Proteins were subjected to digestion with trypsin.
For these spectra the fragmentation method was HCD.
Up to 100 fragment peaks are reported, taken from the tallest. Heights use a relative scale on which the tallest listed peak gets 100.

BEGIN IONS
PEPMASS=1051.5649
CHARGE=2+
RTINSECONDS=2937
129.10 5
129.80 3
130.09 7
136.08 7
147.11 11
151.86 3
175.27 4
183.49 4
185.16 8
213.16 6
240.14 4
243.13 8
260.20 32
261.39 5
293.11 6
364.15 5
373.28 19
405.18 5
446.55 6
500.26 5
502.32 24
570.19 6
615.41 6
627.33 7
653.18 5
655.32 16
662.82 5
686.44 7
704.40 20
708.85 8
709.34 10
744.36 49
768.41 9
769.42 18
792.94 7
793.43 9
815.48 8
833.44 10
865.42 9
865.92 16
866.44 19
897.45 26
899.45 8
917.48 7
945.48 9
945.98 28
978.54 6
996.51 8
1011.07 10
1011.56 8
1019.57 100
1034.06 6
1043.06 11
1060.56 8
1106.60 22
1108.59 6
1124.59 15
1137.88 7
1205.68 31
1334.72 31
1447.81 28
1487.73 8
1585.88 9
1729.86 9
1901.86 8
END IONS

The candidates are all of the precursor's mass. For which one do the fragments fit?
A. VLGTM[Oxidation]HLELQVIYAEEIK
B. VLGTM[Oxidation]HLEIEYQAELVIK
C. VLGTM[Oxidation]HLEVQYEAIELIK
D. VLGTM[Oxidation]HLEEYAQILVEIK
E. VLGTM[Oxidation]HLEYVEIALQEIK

Option C. The b and y ion matches total 12 for A, 12 for B, 26 for C, 12 for D and 13 for E.

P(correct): 99%
Marked peaks:
* 129.10 = y1-H2O
* 130.09 = y1-NH3
* 136.08 = Y immonium
* 147.11 = y1
* 185.16 = a2
* 213.16 = b2
* 243.13 = internal LE
* 260.20 = y2
* 293.11 = internal YE
* 373.28 = y3
* 500.26 = b5-H2O
* 502.32 = y4
* 615.41 = y5
* 627.33 = a6
* 655.32 = b6
* 686.44 = y6
* 704.40 = b7-CH4SO
* 708.85 = b12(2+)
* 709.34 = b12(2+)+i
* 744.36 = b13(2+)
* 768.41 = b7
* 792.94 = y13(2+)
* 793.43 = y13(2+)+i
* 815.48 = y7
* 865.42 = b15(2+)
* 865.92 = b15(2+)+i
* 866.44 = y14(2+)
* 897.45 = b8
* 945.48 = y16(2+)
* 978.54 = y8
* 996.51 = b9
* 1019.57 = prec-CH4SO(2+)
* 1043.06 = prec-NH3(2+)
* 1106.60 = y9
* 1124.59 = b10
* 1205.68 = y10
* 1334.72 = y11
* 1447.81 = y12
* 1487.73 = b13
* 1729.86 = b15